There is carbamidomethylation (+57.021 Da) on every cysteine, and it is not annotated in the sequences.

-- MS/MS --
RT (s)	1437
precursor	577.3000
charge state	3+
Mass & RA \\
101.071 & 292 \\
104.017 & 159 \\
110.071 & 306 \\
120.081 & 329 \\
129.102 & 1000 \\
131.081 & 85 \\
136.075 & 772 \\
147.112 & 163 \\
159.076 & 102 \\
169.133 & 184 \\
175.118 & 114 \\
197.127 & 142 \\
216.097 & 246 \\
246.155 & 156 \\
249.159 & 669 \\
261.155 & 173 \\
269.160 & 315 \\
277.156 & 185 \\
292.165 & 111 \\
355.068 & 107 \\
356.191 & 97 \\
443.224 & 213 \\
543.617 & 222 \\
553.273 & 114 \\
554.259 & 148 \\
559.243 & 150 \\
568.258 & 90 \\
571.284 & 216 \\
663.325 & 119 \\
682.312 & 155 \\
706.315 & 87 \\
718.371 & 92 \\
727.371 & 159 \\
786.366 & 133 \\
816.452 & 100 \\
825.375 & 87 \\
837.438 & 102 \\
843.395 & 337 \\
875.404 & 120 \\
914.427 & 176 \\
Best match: IYKPVSQAGSQQSSHL
Estimated probability: 0.99
Modified residues: none
Formula: C75H120N22O25
Theoretical neutral mass: 1728.8795 Da
Mass error: -0.8 ppm
Intensity explained: 63%
Residues whose order the peaks leave open: I1-Y2, P4-Q7, S10-Q11, H15-L16
Annotation:
* 101.07 = immonium Q
* 110.07 = immonium H
* 136.08 = immonium Y
* 169.13 = internal PV-CO
* 197.13 = internal PV
* 216.10 = internal SQ
* 249.16 = a2
* 269.16 = y2
* 277.16 = b2
* 292.17 = internal YK
* 356.19 = y3
* 443.22 = y4
* 553.27 = y5-H2O
* 554.26 = y5-NH3
* 571.28 = y5
* 663.33 = y13++
* 682.31 = y6-NH3
* 718.37 = y14-H2O++
* 727.37 = y14++
* 786.37 = y7
* 816.45 = b7
* 825.38 = y8-H2O
* 843.40 = y8
* 914.43 = y9

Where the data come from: Organism of origin: Homo sapiens. Sample details: material: ejaculated spermatozoa. Fragmentation by HCD.